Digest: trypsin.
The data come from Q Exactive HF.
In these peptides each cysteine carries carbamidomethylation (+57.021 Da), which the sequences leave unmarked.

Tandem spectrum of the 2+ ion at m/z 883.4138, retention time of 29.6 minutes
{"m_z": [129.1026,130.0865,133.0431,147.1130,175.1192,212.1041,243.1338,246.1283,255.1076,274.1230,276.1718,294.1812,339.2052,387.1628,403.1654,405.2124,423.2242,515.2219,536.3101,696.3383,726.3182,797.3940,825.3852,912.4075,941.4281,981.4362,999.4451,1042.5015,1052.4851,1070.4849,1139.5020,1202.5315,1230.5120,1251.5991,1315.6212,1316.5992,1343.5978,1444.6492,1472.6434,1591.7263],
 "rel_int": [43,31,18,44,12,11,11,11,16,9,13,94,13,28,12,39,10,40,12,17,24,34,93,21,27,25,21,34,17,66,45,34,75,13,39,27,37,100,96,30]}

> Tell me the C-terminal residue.
Lysine, symbol K.

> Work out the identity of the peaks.
147.1130 y1; 294.1812 y2; 423.2242 y3; 536.3101 y4; 696.3383 y5; 941.4281 y8; 1251.5991 y11; 387.1628 b3; 515.2219 b4; 726.3182 b6; 825.3852 b7; 912.4075 b8; 999.4451 b9; 1070.4849 b10; 1230.5120 b11; 1343.5978 b12; 1472.6434 b13; 129.1026 y1-H2O; 130.0865 y1-NH3; 276.1718 y2-H2O; 405.2124 y3-H2O; 255.1076 b2-NH3; 981.4362 b9-H2O; 1052.4851 b10-H2O; 797.3940 a7; 1444.6492 a13; 212.1041 internal PN; 243.1338 internal LE; 246.1283 internal CL-CO; 274.1230 internal CL; 403.1654 internal CLE; 133.0431 imm. C(cam)

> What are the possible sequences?
DRDQPNVSSACLEFK 99%

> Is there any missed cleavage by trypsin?
The count is 1, after R2.